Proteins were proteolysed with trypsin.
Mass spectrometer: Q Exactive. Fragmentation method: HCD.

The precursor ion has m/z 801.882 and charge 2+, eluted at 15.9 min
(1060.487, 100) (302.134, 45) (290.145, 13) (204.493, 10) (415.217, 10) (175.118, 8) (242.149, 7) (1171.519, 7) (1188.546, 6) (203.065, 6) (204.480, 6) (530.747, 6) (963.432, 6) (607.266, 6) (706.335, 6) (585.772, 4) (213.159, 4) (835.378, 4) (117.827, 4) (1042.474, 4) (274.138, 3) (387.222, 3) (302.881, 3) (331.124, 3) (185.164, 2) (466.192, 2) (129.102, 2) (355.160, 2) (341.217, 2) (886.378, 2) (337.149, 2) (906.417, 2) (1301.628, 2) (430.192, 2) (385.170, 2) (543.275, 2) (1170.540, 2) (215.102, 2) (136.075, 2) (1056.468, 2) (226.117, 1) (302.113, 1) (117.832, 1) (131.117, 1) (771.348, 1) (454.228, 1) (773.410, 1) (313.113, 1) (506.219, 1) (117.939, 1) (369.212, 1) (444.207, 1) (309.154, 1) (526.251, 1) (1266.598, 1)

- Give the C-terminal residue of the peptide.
  Arginine, i.e. R.

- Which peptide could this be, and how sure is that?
  SDVLQPGAEVTTDDR
Match probability: 0.99

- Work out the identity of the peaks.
  m/z 1060.487: y10
m/z 302.134: b3
m/z 290.145: y2
m/z 415.217: b4
m/z 175.118: y1
m/z 242.149: internal-LQ
m/z 1171.519: y11-NH3
m/z 1188.546: y11
m/z 203.065: b2
m/z 530.747: y10++
m/z 963.432: y9
m/z 607.266: y5
m/z 706.335: y6
m/z 585.772: y11-H2O++
m/z 213.159: internal-VL
m/z 835.378: y7
m/z 1042.474: y10-H2O
m/z 274.138: a3
m/z 387.222: a4
m/z 185.164: internal-VL-CO
m/z 355.160: internal-PGAE
m/z 341.217: internal-VLQ
m/z 906.417: y8
m/z 1301.628: y12
m/z 543.275: b5
m/z 1170.540: y11-H2O
m/z 215.102: internal-DV
m/z 226.117: internal-QP
m/z 454.228: internal-PGAEV
m/z 506.219: y4
m/z 526.251: b5-NH3